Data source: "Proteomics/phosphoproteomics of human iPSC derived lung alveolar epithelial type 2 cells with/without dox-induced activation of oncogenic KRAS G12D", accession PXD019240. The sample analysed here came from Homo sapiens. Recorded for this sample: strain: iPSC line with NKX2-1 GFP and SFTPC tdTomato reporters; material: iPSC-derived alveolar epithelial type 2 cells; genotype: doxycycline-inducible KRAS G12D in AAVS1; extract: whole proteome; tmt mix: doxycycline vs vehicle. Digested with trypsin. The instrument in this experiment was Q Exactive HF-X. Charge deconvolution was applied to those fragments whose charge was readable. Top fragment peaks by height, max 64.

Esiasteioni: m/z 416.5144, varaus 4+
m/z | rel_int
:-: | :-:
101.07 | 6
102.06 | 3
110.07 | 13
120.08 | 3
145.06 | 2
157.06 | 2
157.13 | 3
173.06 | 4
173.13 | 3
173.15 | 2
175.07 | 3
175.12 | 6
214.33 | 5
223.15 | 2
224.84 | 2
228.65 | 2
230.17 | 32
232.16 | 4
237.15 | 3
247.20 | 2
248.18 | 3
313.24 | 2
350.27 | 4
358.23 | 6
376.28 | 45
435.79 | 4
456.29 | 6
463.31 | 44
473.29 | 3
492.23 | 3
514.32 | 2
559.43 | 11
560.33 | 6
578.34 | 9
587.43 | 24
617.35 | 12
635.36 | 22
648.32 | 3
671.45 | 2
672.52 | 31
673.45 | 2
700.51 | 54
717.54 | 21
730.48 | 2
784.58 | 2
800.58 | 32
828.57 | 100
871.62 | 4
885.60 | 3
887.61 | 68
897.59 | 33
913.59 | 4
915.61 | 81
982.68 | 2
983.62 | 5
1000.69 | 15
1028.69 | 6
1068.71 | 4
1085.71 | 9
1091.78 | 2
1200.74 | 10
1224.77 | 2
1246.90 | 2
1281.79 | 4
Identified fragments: 828.57 -> b3, 915.61 -> b4, 887.61 -> a4, 700.51 -> b2, 376.28 -> y1, 463.31 -> y2, 897.59 -> b4-H2O, 800.58 -> a3, 230.17 -> whole tag, 672.52 -> a2, 587.43 -> b1, 635.36 -> y4, 1000.69 -> a5, 617.35 -> y4-H2O, 559.43 -> a1, 1200.74 -> b7, 578.34 -> y3, 1085.71 -> b6, 1028.69 -> b5, 560.33 -> y3-H2O, 101.07 -> imm. Q, 173.06 -> int(GD), 232.16 -> y2++, 223.15 -> y2-H2O++, 145.06 -> int(GD-CO)
Likeliest peptide: [TMT6plex]-K[TMT6plex]IQSLGDSK[TMT6plex]
Est. probability: 99%
Molecular formula: C65[13C]12H134N15[15N]3O21 | Theoretical neutral mass: 1662.0285 Da | Error: +0.0 ppm | Matched intensity: 81% | Bonds covered: 8 of 8 | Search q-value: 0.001 | Protein match: Alanine--tRNA ligase, cytoplasmic (AARS1, P49588) | Species: Homo sapiens | Measured neutral mass: 1662.028 Da | Stretches of unproven order: none